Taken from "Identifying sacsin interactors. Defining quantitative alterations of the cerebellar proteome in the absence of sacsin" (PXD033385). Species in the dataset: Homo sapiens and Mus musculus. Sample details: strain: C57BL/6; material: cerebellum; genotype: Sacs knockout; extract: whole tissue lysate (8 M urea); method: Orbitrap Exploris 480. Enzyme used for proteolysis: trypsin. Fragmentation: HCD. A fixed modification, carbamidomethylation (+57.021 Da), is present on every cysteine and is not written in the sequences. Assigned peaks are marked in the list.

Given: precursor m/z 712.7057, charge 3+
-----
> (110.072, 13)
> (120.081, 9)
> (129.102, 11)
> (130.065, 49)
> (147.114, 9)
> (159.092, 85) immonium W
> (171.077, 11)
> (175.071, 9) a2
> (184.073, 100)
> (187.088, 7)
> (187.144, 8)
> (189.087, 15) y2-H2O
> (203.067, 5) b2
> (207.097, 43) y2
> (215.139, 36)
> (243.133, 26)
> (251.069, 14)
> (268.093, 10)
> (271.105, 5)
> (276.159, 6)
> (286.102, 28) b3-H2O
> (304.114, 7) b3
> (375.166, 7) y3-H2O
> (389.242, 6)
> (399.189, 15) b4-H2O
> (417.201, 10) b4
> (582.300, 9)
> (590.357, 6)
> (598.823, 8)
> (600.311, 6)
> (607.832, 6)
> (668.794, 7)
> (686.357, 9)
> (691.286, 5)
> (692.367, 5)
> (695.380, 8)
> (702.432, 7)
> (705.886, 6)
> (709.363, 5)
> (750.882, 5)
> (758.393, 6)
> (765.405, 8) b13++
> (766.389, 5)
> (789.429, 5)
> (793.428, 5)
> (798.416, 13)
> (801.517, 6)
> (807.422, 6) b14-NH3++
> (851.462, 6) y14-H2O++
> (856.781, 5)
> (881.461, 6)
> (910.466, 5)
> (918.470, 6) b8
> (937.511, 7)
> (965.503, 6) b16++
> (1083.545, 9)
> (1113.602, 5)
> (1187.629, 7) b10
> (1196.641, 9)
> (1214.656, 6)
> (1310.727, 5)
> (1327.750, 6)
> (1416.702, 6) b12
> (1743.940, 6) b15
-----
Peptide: DSTLIM(+15.99)QLLRDNLTLWTS
Match confidence: 99%
Molecular formula: C93H154N24O31S
Precursor mass error: +0.9 ppm
Intensity explained: 35%
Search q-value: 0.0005
Neutral mass: 2135.095 Da
Cleavage: one end was not made by the enzyme